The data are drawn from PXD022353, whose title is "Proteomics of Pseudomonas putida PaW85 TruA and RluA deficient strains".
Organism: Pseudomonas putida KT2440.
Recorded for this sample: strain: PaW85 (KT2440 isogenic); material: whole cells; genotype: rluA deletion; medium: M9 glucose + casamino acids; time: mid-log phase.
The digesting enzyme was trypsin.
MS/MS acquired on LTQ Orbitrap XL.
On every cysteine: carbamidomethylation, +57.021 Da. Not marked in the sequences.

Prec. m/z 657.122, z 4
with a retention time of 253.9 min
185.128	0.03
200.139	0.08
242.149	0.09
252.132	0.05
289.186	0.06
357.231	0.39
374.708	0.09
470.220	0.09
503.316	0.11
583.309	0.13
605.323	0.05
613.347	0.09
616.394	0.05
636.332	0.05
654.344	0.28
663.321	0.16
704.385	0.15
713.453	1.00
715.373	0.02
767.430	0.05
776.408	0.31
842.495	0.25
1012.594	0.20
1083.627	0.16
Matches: {"YKGQWLPATEALAIAGLEPLTLAAK": "probable, 90%"}
Modified residues: none | Theoretical neutral mass: 2624.4578 Da | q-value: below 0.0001 | Source protein: Histidine ammonia-lyase (hutH, Q88CZ7) | Organism: Pseudomonas putida | Order not fixed by the main ion series: Y1-W5, P7-A13, G16-L17, T21-L22, A23-K25
Fragment assignments:
185.128 → internal AL
200.139 → y2-H2O+
242.149 → internal IAG
289.186 → y3+
357.231 → y7++
470.220 → internal PATEA
503.316 → y5+
583.309 → internal PATEAL
616.394 → y6+
663.321 → b5+
713.453 → y7+
715.373 → b13++
776.408 → b6+
842.495 → y8+
1012.594 → y10+
1083.627 → y11+